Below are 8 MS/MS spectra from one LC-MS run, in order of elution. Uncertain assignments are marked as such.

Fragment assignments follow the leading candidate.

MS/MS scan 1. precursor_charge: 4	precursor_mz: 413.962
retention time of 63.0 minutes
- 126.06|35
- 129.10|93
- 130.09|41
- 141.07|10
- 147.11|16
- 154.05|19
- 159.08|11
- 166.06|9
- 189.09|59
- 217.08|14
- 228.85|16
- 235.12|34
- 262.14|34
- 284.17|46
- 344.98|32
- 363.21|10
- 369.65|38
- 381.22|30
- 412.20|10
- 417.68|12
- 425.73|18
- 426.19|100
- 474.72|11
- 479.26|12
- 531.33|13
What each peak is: y1 at 147.11, y2 at 284.17, y3 at 381.22, b6++ at 369.65, b7++ at 426.19, b8++ at 474.72, y1-H2O at 129.10, y1-NH3 at 130.09, y3-H2O at 363.21, b7-NH3++ at 417.68, b8-H3PO4++ at 425.73, int. PH at 235.12
Candidate sequences:
* KDS[Phospho]NGRLPPINPHK - very likely, 90%
From protein: Serine-rich adhesin for platelets (CELE_H11E01.3, A0A5E4LZG5)
Location: 269-282

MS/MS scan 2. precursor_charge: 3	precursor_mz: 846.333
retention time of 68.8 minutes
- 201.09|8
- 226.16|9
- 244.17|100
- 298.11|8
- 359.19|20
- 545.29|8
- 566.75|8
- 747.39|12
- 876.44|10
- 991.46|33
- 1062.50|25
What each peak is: y2 at 244.17, y3 at 359.19, y5 at 545.29, y7 at 747.39, y8 at 876.44, y9 at 991.46, y10 at 1062.50, b2 at 201.09, y2-H2O at 226.16
Candidate sequences:
* EAAS[Phospho]PKQS[Phospho]EEEEADETTSVDPK - very likely, 90%
From protein: JNK-interacting protein (unc-16, P34609)
Location: 298-319

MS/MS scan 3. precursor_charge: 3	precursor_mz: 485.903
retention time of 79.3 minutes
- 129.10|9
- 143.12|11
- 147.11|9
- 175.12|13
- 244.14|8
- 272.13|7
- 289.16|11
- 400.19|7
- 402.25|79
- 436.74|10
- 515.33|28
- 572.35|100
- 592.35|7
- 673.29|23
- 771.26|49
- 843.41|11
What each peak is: y1 at 175.12, y2 at 289.16, y3 at 402.25, y4 at 515.33, y5 at 572.35, b2 at 244.14, b7 at 771.26, y2-NH3 at 272.13, b4-H3PO4 at 400.19, b7-H3PO4 at 673.29, b9-H3PO4 at 843.41
Candidate sequences:
* RSS[Phospho]SASDLGIINR - toss-up, 40%
* RSSS[Phospho]ASDLGIINR - toss-up, 40%
* RSSSAS[Phospho]DLGIINR - long shot, 10%
* RS[Phospho]SSASDLGIINR - long shot, 5%
From protein: Phospholipid/glycerol acyltransferase domain-containing protein (acl-5, Q21812)
Location: 69-81

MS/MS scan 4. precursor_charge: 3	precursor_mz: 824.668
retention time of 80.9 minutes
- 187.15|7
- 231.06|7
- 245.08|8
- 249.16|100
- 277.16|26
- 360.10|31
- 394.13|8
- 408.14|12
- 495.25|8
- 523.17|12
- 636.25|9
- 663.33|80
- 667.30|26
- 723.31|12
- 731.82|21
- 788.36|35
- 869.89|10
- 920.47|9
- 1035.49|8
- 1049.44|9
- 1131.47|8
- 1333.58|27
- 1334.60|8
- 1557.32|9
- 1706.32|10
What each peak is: y5 at 495.25, y7 at 663.33, y9 at 920.47, b2 at 277.16, b5 at 636.25, y14-H3PO4 at 1333.58, y14-H3PO4++ at 667.30, y15-H3PO4++ at 731.82, y16-H3PO4++ at 788.36, y17-H3PO4++ at 869.89, y20-H3PO4++ at 1049.44, a2 at 249.16, int. DD at 231.06, int. DE at 245.08, int. DDE at 360.10, int. YDD at 394.13, int. DEY at 408.14, int. YDDE at 523.17
Candidate sequences:
* IYDDEYLEGGS[Phospho]DDEKPASSSSK - very likely, 90%
From protein: RNA helicase (C46F11.4, Q93382)
Location: 89-110

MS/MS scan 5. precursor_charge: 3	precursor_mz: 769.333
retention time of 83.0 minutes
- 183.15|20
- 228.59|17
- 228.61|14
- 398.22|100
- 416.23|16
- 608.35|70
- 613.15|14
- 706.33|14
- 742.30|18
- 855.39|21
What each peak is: y6 at 706.33, b7 at 742.30, b8 at 855.39, y4-H3PO4 at 398.22, y6-H3PO4 at 608.35
Candidate sequences:
* TDTTDHALVADTDDEPIPS[Phospho]GR - toss-up, 60%
* other - toss-up, 40%

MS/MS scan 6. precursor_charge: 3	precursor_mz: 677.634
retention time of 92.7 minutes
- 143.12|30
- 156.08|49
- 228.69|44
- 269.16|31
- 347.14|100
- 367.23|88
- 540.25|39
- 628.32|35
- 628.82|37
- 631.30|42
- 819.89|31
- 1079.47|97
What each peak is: y1 at 156.08, y9 at 1079.47, y9++ at 540.25, y11-H3PO4++ at 631.30
Candidate sequences:
* [Gln->pyro-Glu]-QLAVYNS[Phospho]LPTDDEKHTH - toss-up, 40%
* [Gln->pyro-Glu]-QLAVY[Phospho]NSLPTDDEKHTH - long shot, 20%
* other - toss-up, 40%

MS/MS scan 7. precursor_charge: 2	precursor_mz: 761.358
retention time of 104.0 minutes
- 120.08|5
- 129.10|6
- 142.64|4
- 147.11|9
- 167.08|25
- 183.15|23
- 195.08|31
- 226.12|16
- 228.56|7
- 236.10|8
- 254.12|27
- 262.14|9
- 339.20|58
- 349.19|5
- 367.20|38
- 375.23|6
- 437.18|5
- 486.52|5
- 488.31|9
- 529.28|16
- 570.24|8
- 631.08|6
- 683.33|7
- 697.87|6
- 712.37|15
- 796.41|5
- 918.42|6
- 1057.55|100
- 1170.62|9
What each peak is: y1 at 147.11, y2 at 262.14, y3 at 375.23, y4 at 488.31, y9 at 1057.55, y9++ at 529.28, y10 at 1170.62, y1-H2O at 129.10, b3-H3PO4 at 254.12, b4-H3PO4 at 367.20, parent-H3PO4++ at 712.37, int. PDEEV at 570.24, int. PDEEVL at 683.33
Candidate sequences:
* SS[Phospho]PLPDEEVLLDK - likely, 80%
* S[Phospho]SPLPDEEVLLDK - long shot, 20%
From protein: Major facilitator superfamily (MFS) profile domain-containing protein (vnut-1, O45678)
Location: 216-228

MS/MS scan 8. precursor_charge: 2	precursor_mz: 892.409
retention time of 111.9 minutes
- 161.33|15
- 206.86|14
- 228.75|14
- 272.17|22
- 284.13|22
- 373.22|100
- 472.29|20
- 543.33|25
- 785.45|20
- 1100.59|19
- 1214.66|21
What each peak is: y2 at 272.17, y3 at 373.22, y4 at 472.29, y5 at 543.33, y7 at 785.45, y10 at 1100.59, y11 at 1214.66, b3-H3PO4 at 284.13
Candidate sequences:
* S[Phospho]VDSTNSDLLEAVTPR - very likely, 85%
* SVDS[Phospho]TNSDLLEAVTPR - long shot, 10%
From protein: Globin-like protein 6 (glb-6, Q18086)
Location: 120-135

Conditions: The analysed material came from Caenorhabditis elegans. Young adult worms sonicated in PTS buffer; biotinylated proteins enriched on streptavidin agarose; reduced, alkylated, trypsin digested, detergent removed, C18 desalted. Protease for the digest: trypsin. Data were collected with HCD fragmentation on Q Exactive HF.